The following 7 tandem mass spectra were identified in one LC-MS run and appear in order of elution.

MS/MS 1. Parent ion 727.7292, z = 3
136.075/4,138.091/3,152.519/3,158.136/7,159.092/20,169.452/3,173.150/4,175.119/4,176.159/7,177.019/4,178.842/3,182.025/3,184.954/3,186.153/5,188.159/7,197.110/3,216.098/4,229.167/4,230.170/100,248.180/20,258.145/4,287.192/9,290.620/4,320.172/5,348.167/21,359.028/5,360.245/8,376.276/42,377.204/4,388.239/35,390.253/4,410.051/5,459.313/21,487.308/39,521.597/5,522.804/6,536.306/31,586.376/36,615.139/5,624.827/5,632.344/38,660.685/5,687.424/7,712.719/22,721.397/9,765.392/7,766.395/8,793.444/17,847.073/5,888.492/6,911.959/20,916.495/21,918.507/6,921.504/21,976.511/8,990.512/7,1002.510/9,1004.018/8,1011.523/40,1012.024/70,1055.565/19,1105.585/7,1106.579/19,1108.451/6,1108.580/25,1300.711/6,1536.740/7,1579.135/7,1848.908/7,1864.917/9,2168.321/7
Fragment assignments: 230.170 [intact tag] | 376.276 [y1] | 487.308 [b3] | 632.344 [y9^2] | 586.376 [b4] | 388.239 [b2] | 536.306 [y2] | 459.313 [a3] | 916.495 [b7] | 921.504 [y7] | 159.092 [imm(W)] | 1055.565 [b8-NH3] | 793.444 [y5] | 287.192 [b1] | 360.245 [a2] | 687.424 [b5] | 216.098 [int(AGS)] | 258.145 [int(GSI)]
Peptide: (+229.16)-GTVVTNDRWGAGSIC(+57.02)K(+229.16) with an M+2 precursor, 99%
Mods: a TMT 6/10/11-plex tag on the N-terminus, carbamidomethylation on C15 and a TMT 6/10/11-plex tag on K16 | Measured neutral mass: 2180.166 Da (M+2 peak)

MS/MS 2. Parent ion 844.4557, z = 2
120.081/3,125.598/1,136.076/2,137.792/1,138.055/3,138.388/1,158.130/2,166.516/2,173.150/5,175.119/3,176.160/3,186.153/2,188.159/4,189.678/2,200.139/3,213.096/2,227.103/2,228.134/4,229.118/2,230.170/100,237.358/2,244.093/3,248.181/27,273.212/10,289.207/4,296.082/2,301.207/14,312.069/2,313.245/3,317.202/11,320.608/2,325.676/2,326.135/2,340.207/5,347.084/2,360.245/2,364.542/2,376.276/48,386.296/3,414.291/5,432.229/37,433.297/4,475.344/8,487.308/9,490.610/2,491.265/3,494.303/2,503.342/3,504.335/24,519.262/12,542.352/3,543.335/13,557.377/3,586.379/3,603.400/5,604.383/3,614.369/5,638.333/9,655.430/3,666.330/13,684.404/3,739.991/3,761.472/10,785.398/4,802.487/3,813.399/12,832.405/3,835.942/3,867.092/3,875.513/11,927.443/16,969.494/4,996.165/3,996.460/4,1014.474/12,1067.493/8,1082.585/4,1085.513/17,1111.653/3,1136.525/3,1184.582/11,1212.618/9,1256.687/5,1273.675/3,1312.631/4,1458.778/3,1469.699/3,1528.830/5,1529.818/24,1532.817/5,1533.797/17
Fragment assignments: 230.170 [intact tag] | 376.276 [y1] | 432.229 [b2] | 504.335 [y2] | 1085.513 [b8] | 927.443 [b6] | 666.330 [b4] | 519.262 [b3] | 1014.474 [b7] | 813.399 [b5] | 1184.582 [b9] | 317.202 [b1] | 875.513 [y6] | 761.472 [y5] | 487.308 [y2-NH3] | 638.333 [a4] | 1067.493 [b8-H2O] | 1256.687 [y9] | 603.400 [y3] | 785.398 [a5] | 1312.631 [b10] | 996.460 [b7-H2O] | 228.134 [int(VQ)] | 289.207 [a1] | 835.942 [prec-NH3^2] | 491.265 [a3] | 586.379 [y3-NH3] | 200.139 [int(VQ-CO)] | 120.081 [imm(F)]
Peptide: (+229.16)-SDSFFNSAVQK(+229.16), 99%
Mods: a TMT 6/10/11-plex tag on the N-terminus and a TMT 6/10/11-plex tag on K11 | Precursor mass error: -0.8 ppm | Measured neutral mass: 1686.897 Da

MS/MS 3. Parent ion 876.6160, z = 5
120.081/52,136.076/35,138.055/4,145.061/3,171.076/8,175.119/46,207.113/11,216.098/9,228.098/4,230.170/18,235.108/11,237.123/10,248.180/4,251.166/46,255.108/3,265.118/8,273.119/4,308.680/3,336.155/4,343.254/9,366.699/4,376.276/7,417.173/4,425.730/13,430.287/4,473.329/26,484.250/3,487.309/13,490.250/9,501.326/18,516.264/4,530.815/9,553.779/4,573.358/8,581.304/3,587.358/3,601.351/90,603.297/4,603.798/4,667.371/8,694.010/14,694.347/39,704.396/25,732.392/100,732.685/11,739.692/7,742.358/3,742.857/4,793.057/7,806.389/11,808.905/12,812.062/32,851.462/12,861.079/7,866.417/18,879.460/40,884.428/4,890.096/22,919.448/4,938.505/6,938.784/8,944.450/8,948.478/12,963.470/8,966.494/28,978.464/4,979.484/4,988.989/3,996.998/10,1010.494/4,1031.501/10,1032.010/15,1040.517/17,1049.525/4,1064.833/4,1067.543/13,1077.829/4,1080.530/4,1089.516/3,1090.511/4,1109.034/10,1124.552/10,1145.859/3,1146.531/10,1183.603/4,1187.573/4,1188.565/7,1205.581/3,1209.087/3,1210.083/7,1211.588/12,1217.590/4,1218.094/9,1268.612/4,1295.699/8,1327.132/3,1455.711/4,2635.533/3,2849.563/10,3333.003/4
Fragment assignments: 732.392 [b5] | 601.351 [b4] | 120.081 [imm(F)] | 251.166 [y4^2] | 175.119 [y1] | 879.460 [b6] | 694.347 [y12-H2O^2] | 136.076 [imm(Y)] | 966.494 [b7] | 704.396 [a5] | 501.326 [y4] | 230.170 [intact tag] | 1040.517 [y18^2] | 1032.010 [y18-NH3^2] | 694.010 [y18^3] | 1067.543 [b8] | 425.730 [y7^2] | 487.309 [b3] | 948.478 [b7-H2O] | 1211.588 [b10] | 808.905 [y14^2] | 851.462 [a6] | 207.113 [int(FS-CO)] | 235.108 [int(FS)] | 1031.501 [y18-H2O^2] | 237.123 [int(TY-CO)] | 1124.552 [b9] | 996.998 [y17^2] | 216.098 [int(NT)] | 343.254 [b1] | 490.250 [y8^2] | 265.118 [int(TY)] | 573.358 [a4] | 1188.565 [y10-NH3] | 1187.573 [y10-H2O] | 430.287 [b2] | 1183.603 [a10] | 603.798 [y10^2 M+1] | 273.119 [int(GNT)] | 1049.525 [b8-H2O] | 603.297 [y10^2] | 336.155 [int(FST)] | 979.484 [y8] | 1268.612 [b11] | 308.680 [y5^2] | 1089.516 [y19-NH3^2] | 145.061 [int(SG)] | 1205.581 [y10] | 255.108 [int(GNT-H2O)]
Peptide: (+229.16)-LSGNMFSTGSGNTYAYGVM(+15.99)DSGYRPNLSPEEAYDLGRR with an M+1 precursor, 98%
Mods: a TMT 6/10/11-plex tag on the N-terminus and oxidation on M19 | Measured neutral mass: 4378.044 Da (M+1 peak)

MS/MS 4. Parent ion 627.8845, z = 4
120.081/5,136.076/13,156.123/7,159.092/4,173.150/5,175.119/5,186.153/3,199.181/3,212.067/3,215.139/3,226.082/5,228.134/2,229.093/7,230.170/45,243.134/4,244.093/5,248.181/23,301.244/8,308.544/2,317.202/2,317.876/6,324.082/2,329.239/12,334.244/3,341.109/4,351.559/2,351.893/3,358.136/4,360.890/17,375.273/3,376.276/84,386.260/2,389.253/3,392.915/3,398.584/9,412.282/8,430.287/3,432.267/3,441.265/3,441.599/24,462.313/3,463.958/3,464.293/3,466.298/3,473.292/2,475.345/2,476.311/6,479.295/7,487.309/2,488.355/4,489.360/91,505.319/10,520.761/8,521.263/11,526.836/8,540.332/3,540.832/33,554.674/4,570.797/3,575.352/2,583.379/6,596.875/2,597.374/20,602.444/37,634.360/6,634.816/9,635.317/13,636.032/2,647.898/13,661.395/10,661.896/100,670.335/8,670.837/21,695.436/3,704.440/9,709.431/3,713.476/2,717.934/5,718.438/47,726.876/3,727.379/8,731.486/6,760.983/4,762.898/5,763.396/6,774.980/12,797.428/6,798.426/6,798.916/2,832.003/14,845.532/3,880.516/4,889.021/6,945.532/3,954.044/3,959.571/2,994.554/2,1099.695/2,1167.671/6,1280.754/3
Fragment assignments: 661.896 [b7^2] | 489.360 [y2] | 376.276 [y1] | 718.438 [b8^2] | 230.170 [intact tag] | 602.444 [y3] | 540.832 [b5^2] | 441.599 [b7^3] | 597.374 [b6^2] | 360.890 [b5^3] | 832.003 [b10^2] | 774.980 [b9^2] | 329.239 [b1] | 398.584 [b6^3] | 301.244 [a1] | 412.282 [b3^2] | 479.295 [b8^3] | 229.093 [int(NN)] | 476.311 [b4^2] | 317.876 [b4^3] | 731.486 [y4] | 889.021 [b11^2] | 226.082 [int(NE-H2O)] | 244.093 [int(NE)] | 880.516 [b11-NH3^2] | 243.134 [int(EL)] | 358.136 [int(NNE)] | 466.298 [b2] | 845.532 [y5] | 709.431 [b8-H2O^2] | 215.139 [int(EL-CO)] | 228.134 [int(LN)] | 636.032 [b12^3] | 959.571 [y6] | 713.476 [y4-H2O]
Peptide: (+229.16)-VHK(+229.16)QELELLNNELLK(+229.16) with an M+1 precursor, 99%
Mods: a TMT 6/10/11-plex tag on the N-terminus, a TMT 6/10/11-plex tag on K3 and a TMT 6/10/11-plex tag on K15 | Measured neutral mass: 2507.509 Da (M+1 peak)

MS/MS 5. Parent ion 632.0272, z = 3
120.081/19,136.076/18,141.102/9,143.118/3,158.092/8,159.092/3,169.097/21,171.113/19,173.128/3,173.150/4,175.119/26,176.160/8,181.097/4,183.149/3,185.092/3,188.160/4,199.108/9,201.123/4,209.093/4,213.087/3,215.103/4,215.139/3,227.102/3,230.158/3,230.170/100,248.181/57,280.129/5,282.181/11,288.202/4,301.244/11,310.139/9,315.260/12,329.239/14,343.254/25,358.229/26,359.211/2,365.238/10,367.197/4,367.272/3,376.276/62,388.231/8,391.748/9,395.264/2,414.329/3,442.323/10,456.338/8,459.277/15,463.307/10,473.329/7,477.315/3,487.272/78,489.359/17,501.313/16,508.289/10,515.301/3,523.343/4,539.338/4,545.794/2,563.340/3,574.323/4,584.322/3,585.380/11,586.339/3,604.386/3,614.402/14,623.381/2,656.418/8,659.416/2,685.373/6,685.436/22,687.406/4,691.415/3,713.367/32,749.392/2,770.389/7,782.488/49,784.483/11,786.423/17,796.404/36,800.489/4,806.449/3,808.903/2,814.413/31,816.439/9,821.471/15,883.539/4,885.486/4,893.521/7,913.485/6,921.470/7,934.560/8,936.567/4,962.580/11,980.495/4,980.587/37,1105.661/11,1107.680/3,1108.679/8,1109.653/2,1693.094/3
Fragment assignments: 230.170 [intact tag] | 487.272 [b2] | 782.488 [y7] | 980.587 [y9] | 796.404 [b5-H2O] | 713.367 [b4] | 814.413 [b5] | 175.119 [y1] | 358.229 [b1] | 685.436 [y6] | 786.423 [a5] | 501.313 [y4] | 459.277 [a2] | 614.402 [y5] | 282.181 [int(PAL)] | 962.580 [y9-H2O] | 391.748 [y7^2] | 388.231 [y3] | 158.092 [y1-NH3] | 913.485 [b6] | 685.373 [a4] | 883.539 [y8] | 367.197 [int(PTPA)] | 885.486 [a6] | 584.322 [b3] | 395.264 [int(PALL)]
Peptide: (+229.16)-QEPETVPTPALLNVR with an M+1 precursor, 99%
Mods: a TMT 6/10/11-plex tag on the N-terminus | Measured neutral mass: 1893.060 Da (M+1 peak)

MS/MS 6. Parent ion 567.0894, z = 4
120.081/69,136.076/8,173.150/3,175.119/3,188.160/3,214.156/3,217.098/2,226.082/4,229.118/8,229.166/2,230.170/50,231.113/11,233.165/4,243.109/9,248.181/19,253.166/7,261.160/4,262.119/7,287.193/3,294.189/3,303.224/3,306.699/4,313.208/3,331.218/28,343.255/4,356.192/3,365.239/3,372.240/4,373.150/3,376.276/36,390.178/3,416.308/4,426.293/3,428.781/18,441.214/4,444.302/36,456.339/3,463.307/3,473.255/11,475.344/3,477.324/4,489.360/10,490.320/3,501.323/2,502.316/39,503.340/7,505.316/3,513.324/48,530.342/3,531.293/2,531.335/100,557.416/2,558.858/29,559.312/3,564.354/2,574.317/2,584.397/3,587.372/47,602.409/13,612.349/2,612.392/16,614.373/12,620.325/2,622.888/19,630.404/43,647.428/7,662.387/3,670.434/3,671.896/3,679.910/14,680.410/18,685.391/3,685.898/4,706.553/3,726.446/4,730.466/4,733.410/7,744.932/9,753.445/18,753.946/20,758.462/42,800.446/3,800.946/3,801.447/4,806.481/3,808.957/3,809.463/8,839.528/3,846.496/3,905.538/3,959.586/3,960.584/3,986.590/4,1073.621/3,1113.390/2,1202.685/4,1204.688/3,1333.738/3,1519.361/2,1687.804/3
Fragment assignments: 531.335 [b3] | 120.081 [imm(F)] | 230.170 [intact tag] | 513.324 [b3-H2O] | 587.372 [y3] | 630.404 [b4] | 758.462 [b5] | 502.316 [y6^2] | 376.276 [y1] | 444.302 [b2] | 558.858 [y7^2] | 331.218 [b1] | 753.946 [y10^2 M+1] | 622.888 [y8^2] | 428.781 [y5^2] | 753.445 [y10^2] | 680.410 [y9^2 M+1] | 612.392 [b4-H2O] | 679.910 [y9^2] | 602.409 [a4] | 614.373 [y8-NH3^2] | 243.109 [int(NQ)] | 744.932 [y10-NH3^2] | 809.463 [y11-NH3^2 M+1] | 503.340 [a3] | 262.119 [int(FN)] | 233.165 [int(LF-CO)] | 726.446 [y4-NH3] | 986.590 [y6-NH3] | 416.308 [a2] | 261.160 [int(LF)] | 372.240 [y4^2] | 730.466 [a5] | 839.528 [y5-NH3] | 490.320 [y2] | 905.538 [b6] | 390.178 [int(QFN)] | 294.189 [y3^2] | 303.224 [a1] | 808.957 [y11-NH3^2] | 426.293 [b2-H2O] | 356.192 [int(NQL)] | 530.342 [int(LFLR)]
Peptide: (+229.16)-TISVQFNQLFLRPNK(+229.16) with an M+2 precursor, 99%
Mods: a TMT 6/10/11-plex tag on the N-terminus and a TMT 6/10/11-plex tag on K15 | Measured neutral mass: 2264.328 Da (M+2 peak)

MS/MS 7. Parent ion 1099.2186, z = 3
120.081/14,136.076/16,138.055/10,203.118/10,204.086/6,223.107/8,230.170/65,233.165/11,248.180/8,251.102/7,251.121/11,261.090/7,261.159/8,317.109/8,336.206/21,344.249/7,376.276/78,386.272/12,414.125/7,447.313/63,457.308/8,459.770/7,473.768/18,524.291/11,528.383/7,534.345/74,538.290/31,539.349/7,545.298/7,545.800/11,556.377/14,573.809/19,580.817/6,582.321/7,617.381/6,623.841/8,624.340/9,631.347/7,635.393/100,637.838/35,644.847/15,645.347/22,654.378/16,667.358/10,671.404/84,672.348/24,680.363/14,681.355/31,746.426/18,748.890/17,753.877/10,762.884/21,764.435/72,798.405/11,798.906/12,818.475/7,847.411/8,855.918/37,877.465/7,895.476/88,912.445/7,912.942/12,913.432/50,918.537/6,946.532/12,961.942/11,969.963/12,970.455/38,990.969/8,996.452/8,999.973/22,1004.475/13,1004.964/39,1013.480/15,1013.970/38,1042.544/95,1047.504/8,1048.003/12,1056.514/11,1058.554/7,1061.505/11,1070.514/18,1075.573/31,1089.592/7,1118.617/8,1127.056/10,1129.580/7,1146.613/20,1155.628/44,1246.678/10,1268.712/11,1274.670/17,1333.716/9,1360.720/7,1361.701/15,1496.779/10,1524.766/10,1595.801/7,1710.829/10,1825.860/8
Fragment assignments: 635.393 [y4] | 1042.544 [y7] | 895.476 [y6] | 671.404 [b4] | 376.276 [y1] | 534.345 [y3] | 764.435 [y5] | 230.170 [intact tag] | 447.313 [y2] | 913.432 [b14^2] | 1155.628 [y8] | 1004.964 [b16-H2O^2] | 1013.970 [b16^2] | 970.455 [b15^2] | 855.918 [b13^2] | 637.838 [b9^2] | 538.290 [b7^2] | 1075.573 [b7] | 681.355 [b10^2] | 672.348 [b10-H2O^2] | 336.206 [b4^2] | 762.884 [b11^2] | 1146.613 [b8] | 573.809 [b8^2] | 1070.514 [b17^2] | 746.426 [y5-H2O] | 473.768 [b6^2] | 1274.670 [b9] | 654.378 [b4-NH3] | 136.076 [imm(Y)] | 1361.701 [b10] | 120.081 [imm(F)] | 556.377 [b3] | 386.272 [b1] | 946.532 [b6] | 798.906 [b12^2 M+1] | 798.405 [b12^2] | 233.165 [int(LF-CO)] | 961.942 [b15-NH3^2] | 1061.505 [b17-H2O^2] | 1268.712 [y9] | 1127.056 [b18^2] | 753.877 [b11-H2O^2] | 1496.779 [a11] | 1246.678 [a9] | 1710.829 [b13] | 1524.766 [b11] | 261.159 [int(LF)] | 223.107 [int(SY-CO)] | 457.308 [b2] | 847.411 [b13-NH3^2] | 317.109 [int(DNS)] | 1825.860 [b14] | 1118.617 [a8] | 539.349 [b3-NH3] | 261.090 [int(ME)] | 1058.554 [b7-NH3] | 818.475 [b5] | 877.465 [y6-H2O] | 528.383 [a3] | 1595.801 [b12] | 1129.580 [b8-NH3] | 251.102 [int(SY)] | 617.381 [y4-H2O] | 918.537 [a6]
Peptide: (+229.16)-RAVDFQEAQSYADDNSLLFMETSAK(+229.16) with an M+1 precursor, 99%
Mods: a TMT 6/10/11-plex tag on the N-terminus and a TMT 6/10/11-plex tag on K25 | Measured neutral mass: 3294.634 Da (M+1 peak)

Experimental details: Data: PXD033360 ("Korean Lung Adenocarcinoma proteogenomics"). Organism(s): Homo sapiens. Proteogenomic study of lung adenocarcinoma in never-smokers lacking EGFR and ALK alterations, integrating genome, transcriptome and TMT-based proteome and phosphoproteome of tumors and adjacent normal tissue. Tumors were classified into proliferation, immune, angiogenesis and metabolism subgroups with distinct outcomes. Each run is one high-pH fraction of a TMT 10-plex set mixing several patients' samples. Conditions of this sample: material: lung tissue; clinical group: never-smoker lung adenocarcinoma without EGFR or ALK alteration; extract: tryptic peptides, high-pH reversed-phase fraction, global proteome; fraction: 6. Digested with trypsin. Fragment spectra were generated by HCD and measured on Q Exactive.